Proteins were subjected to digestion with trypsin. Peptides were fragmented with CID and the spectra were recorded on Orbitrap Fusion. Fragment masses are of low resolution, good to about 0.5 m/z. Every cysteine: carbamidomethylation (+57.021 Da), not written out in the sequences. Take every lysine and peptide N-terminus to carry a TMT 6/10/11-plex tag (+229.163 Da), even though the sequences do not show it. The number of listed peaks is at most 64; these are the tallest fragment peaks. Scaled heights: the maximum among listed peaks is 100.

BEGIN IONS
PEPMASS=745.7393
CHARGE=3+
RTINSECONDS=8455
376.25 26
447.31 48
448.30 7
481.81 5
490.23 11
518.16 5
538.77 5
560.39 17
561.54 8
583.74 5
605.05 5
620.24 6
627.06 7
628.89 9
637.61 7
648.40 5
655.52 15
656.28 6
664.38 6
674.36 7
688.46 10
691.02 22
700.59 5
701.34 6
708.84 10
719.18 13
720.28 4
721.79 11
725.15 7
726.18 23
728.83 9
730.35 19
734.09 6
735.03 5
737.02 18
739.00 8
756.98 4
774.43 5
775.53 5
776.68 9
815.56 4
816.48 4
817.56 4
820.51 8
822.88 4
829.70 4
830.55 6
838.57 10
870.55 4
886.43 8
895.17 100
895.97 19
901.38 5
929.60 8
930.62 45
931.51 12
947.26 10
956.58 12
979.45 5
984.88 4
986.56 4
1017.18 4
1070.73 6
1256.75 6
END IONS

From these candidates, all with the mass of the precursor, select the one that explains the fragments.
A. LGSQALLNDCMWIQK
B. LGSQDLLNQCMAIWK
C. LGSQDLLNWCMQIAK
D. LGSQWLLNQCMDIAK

C = LGSQDLLNWCMQIAK. The b and y ions that match come to 5 for A, 6 for B, 12 for C and 5 for D.

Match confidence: near certain, 99%
Assigned peaks: 376.25 y1; 447.31 y2; 560.39 y3; 688.46 y4; 979.45 y6; 490.23 y6(2+); 947.26 y14(2+); 730.35 b5; 956.58 b7; 1070.73 b8; 1256.75 b9; 628.89 b9(2+); 708.84 b10(2+); 774.43 b11(2+); 838.57 b12(2+); 895.17 b13(2+); 930.62 b14(2+); 886.43 b13-H2O(2+) or b13-NH3(2+); 448.30 y2+i; 561.54 y3+i